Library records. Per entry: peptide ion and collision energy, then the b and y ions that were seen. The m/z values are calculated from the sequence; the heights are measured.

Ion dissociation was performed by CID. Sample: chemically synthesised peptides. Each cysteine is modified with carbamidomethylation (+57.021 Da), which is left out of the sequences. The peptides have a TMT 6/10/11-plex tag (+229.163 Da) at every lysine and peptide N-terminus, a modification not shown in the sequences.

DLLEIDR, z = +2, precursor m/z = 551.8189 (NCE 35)
175.119,34.0 y1
290.146,2.0 y2
345.197,26.0 b1
403.230,32.0 y3
458.281,17.0 b2
532.273,26.0 y4
571.365,22.0 b3
645.357,9.0 y5
700.408,73.0 b4
758.441,26.0 y6
813.492,19.0 b5
928.519,100.0 b6

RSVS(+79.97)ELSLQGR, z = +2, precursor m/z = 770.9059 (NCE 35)
232.140,5.0 y2
280.661,2.0 y5^2
360.199,8.0 y3
386.271,26.0 b1
434.710,3.0 b5^2
473.303,59.0 b2
485.224,6.0 y8^2
491.252,6.0 b6^2
534.758,10.0 y9^2
560.315,30.0 y5
572.372,15.0 b3
578.274,7.0 y10^2
591.310,8.0 b8^2
655.339,22.0 b9^2
673.399,64.0 y6
683.850,16.0 b10^2
739.370,100.0 b4
802.442,26.0 y7
868.413,18.0 b5
969.440,13.0 y8
981.497,18.0 b6
1068.509,21.0 y9
1155.541,28.0 y10
1181.613,9.0 b8
1309.672,12.0 b9
1366.693,10.0 b10

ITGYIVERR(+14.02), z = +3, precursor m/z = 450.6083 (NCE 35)
173.121,73.0 y2^2
189.135,39.0 y1
237.643,5.0 y3^2
287.177,14.0 y4^2
343.254,17.0 b1
345.236,10.0 y2
425.251,4.0 y6^2
444.302,13.0 b2
474.278,15.0 y3
501.323,42.0 b3
504.285,20.0 y8^2
573.347,20.0 y4
581.345,79.0 b8^2
664.387,100.0 b4
686.431,3.0 y5
777.471,46.0 b5
876.539,12.0 b6
1005.582,43.0 b7
1007.563,1.0 y8

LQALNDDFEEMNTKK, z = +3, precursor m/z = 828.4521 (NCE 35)
343.254,23.4 b1
367.270,2.1 y2^2
376.276,27.7 y1
417.794,4.3 y3^2
471.313,17.0 b2
474.816,14.9 y4^2
540.336,29.8 y5^2
542.350,17.0 b3
604.857,27.7 y6^2
655.434,14.9 b4
669.379,8.5 y7^2
733.534,19.2 y2
742.913,100.0 y8^2
769.477,10.6 b5
800.426,44.7 y9^2
834.581,4.3 y3
857.940,4.3 y10^2
884.504,34.0 b6
914.961,14.9 y11^2
948.624,10.6 y4
971.503,21.3 y12^2
999.531,42.6 b7
1007.022,31.9 y13^2
1054.540,27.7 b14^2
1071.051,23.4 y14^2
1079.665,8.5 y5
1146.599,12.8 b8
1208.707,4.3 y6
1275.642,8.5 b9
1337.750,4.3 y7
1404.684,10.6 b10
1484.818,2.1 y8

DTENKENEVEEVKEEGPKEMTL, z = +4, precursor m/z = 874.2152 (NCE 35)
345.197,7.8 b1
446.245,1.1 b2
523.798,4.4 b5^2
575.287,5.6 b3
588.319,10.0 b6^2
616.678,2.2 y12^3
631.829,3.3 y9^2
645.341,13.3 b7^2
689.330,3.3 b4
692.715,2.2 y14^3
709.862,30.0 b8^2
735.729,3.3 y15^3
744.737,18.9 b13^3
759.396,13.3 b9^2
773.743,3.3 y16^3
787.751,28.9 b14^3
810.458,11.1 y10^2
816.758,32.2 y17^3
823.917,18.9 b10^2
830.765,100.0 b15^3
849.772,11.1 b16^3
850.491,5.6 y5
859.992,13.3 y11^2
888.439,17.8 b11^2
924.513,12.2 y12^2
935.844,2.2 y18^3
937.973,12.2 b12^2
947.543,10.0 y6
973.858,17.8 y19^3
989.034,10.0 y13^2
1001.209,1.1 b18^3
1004.565,30.0 y7
1016.872,3.3 y20^3
1038.569,23.3 y14^2
1044.224,2.2 b19^3
1050.555,18.9 y21^3
1087.904,2.2 b20^3
1103.090,8.9 y15^2
1116.602,5.6 b13^2
1133.607,11.1 y8
1160.111,14.4 y16^2
1181.123,6.7 b14^2
1224.633,5.6 y17^2
1245.644,6.7 b15^2
1262.650,7.8 y9
1274.155,1.1 b16^2
1322.682,1.1 b17^2
1418.716,1.1 b8
1517.785,1.1 b9
1619.908,2.2 y10

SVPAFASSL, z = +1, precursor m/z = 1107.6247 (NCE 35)
317.202,12.0 b1
416.271,82.0 b2
513.323,4.0 b3
524.271,3.0 y5
584.361,47.0 b4
692.361,67.0 y7
731.429,95.0 b5
791.430,14.0 y8
802.466,100.0 b6
889.498,70.0 b7
976.530,54.0 b8

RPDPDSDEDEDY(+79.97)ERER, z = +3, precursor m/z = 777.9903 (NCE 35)
230.635,1.0 y3^2
299.679,57.0 b3^2
304.162,2.0 y2
386.271,7.0 b1
405.719,20.0 b5^2
416.671,5.0 y5^2
460.263,4.0 y3
474.185,2.0 y6^2
483.324,1.0 b2
506.749,15.0 b7^2
538.706,3.0 y7^2
571.270,5.0 b8^2
589.305,1.0 y4
596.219,4.0 y8^2
598.351,83.0 b3
628.783,25.0 b9^2
660.741,8.0 y9^2
693.305,8.0 b10^2
718.254,2.0 y10^2
750.818,13.0 b11^2
761.770,27.0 y11^2
810.431,21.0 b5
819.284,48.0 y12^2
832.335,12.0 y5
867.810,100.0 y13^2
872.333,2.0 b12^2
897.463,1.0 b6
925.323,4.0 y14^2
936.854,5.0 b13^2
947.362,4.0 y6
973.850,5.0 y15^2
1012.490,10.0 b7
1014.905,1.0 b14^2
1076.404,9.0 y7
1079.426,6.0 b15^2
1141.532,1.0 b8
1191.431,2.0 y8
1256.559,5.0 b9
1320.474,3.0 y9
1500.629,2.0 b11
1522.533,3.0 y11
1637.560,3.0 y12
1734.613,6.0 y13